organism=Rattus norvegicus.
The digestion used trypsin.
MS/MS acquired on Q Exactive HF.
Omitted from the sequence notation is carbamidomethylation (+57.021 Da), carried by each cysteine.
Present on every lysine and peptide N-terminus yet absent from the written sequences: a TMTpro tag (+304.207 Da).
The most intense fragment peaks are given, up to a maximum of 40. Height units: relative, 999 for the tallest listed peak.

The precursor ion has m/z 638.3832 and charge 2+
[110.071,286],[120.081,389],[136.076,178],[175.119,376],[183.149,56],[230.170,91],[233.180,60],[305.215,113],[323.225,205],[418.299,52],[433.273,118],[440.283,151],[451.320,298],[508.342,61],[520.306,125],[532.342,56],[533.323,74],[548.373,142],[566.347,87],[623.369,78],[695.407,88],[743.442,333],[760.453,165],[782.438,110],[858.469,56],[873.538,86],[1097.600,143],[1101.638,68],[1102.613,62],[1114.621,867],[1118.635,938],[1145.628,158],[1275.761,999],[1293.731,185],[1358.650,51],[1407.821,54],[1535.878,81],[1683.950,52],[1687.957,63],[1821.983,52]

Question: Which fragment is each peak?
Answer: p (1275.761), y1 (175.119), y6 (743.442), b4 (760.453), cleaved tag (305.215), b5 (873.538), b2 (533.323), y7 (858.469), b1 (418.299)

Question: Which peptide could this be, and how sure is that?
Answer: LDNILLDR (confident, 99%)

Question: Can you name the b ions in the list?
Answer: b1, b2, b4 and b5.